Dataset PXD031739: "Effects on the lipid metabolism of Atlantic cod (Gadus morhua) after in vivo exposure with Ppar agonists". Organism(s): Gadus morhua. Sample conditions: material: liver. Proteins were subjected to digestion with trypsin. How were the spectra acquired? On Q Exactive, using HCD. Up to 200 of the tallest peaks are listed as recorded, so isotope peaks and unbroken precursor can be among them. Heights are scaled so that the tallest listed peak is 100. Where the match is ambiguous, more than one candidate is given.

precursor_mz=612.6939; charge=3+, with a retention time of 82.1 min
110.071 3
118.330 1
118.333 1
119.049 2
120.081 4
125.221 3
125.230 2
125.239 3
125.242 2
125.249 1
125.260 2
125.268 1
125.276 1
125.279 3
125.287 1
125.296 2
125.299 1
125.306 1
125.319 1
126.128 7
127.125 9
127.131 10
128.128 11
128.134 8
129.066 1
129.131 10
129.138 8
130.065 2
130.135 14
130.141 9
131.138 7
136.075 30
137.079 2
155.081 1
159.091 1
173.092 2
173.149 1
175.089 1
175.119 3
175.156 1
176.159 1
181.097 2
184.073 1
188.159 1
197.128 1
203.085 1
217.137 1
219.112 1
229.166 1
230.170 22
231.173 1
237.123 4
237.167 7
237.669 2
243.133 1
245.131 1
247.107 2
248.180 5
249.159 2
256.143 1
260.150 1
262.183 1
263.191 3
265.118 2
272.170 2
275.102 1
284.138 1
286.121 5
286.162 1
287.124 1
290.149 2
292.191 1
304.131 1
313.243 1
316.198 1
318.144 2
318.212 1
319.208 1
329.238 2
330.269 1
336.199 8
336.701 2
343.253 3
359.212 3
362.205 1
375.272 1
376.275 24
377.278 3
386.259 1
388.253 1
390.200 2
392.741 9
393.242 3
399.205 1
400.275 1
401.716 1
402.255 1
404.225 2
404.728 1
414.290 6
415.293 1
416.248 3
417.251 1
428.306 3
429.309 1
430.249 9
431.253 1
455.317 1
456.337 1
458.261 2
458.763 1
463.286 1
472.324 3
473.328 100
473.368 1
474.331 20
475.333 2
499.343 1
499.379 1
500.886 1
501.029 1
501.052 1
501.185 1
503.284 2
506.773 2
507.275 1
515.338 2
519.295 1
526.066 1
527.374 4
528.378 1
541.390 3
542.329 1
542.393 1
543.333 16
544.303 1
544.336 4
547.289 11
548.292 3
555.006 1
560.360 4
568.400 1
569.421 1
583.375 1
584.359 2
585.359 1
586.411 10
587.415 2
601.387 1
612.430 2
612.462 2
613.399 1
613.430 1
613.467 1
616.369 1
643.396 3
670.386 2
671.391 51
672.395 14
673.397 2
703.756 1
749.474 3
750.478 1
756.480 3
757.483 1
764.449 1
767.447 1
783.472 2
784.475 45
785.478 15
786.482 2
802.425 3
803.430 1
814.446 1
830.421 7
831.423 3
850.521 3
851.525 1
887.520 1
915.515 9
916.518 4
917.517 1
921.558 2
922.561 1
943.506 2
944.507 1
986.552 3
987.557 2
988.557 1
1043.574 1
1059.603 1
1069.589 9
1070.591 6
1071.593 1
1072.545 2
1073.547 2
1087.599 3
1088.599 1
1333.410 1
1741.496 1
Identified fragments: 376.275 = y1 | 473.328 = y2 | 237.167 = y2²⁺ | 586.411 = y3 | 749.474 = y4 | 850.521 = y5 | 921.558 = y6 | 359.212 = b1 | 430.249 = b2 | 543.333 = b3 | 671.391 = b4 | 784.475 = b5 | 915.515 = b6 | 986.552 = b7 | 1087.599 = b8 | 455.317 = y2-H2O | 568.400 = y3-H2O | 767.447 = b5-NH3 | 1069.589 = b8-H2O | 402.255 = a2 | 515.338 = a3 | 643.396 = a4 | 756.480 = a5 | 887.520 = a6 | 1059.603 = a8 | 155.081 = int AT-H2O | 173.092 = int AT | 175.089 = int MA-CO | 203.085 = int MA | 217.137 = int LM-CO | 237.123 = int TY-CO | 245.131 = int LM | 247.107 = int TY-H2O | 265.118 = int TY | 286.121 = int MAT-H2O | 304.131 = int MAT | 136.075 = Imm-Y | 230.170 = whole tag | 126.128 = reporter ion | 127.125 = reporter ion | 127.131 = reporter ion | 128.128 = reporter ion | 128.134 = reporter ion | 129.131 = reporter ion | 129.138 = reporter ion | 130.135 = reporter ion | 130.141 = reporter ion | 131.138 = reporter ion | 137.079 = Imm-Y 13C | 231.173 = whole tag 13C | 237.669 = y2²⁺ 13C | 287.124 = int MAT-H2O 13C | 377.278 = y1 13C | 431.253 = b2 13C | 474.331 = y2 13C | 475.333 = y2 13C2 | 544.336 = b3 13C | 587.415 = y3 13C | 672.395 = b4 13C | 673.397 = b4 13C2 | 750.478 = y4 13C | 757.483 = a5 13C | 785.478 = b5 13C | 786.482 = b5 13C2 | 851.525 = y5 13C | 916.518 = b6 13C | 917.517 = b6 13C2 | 922.561 = y6 13C | 987.557 = b7 13C | 988.557 = b7 13C2 | 1070.591 = b8-H2O 13C | 1071.593 = b8-H2O 13C2 | 1088.599 = b8 13C
Best match: [TMT6plex]-EALQLMATYLPK[TMT6plex], high
Elemental formula: C79[13C]8H144N16[15N]2O22S
Theoretical neutral mass: 1835.0632 Da
Share of listed intensity explained: 72%
Bonds covered: 11 of 11
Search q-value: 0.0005
Measured neutral mass: 1835.060 Da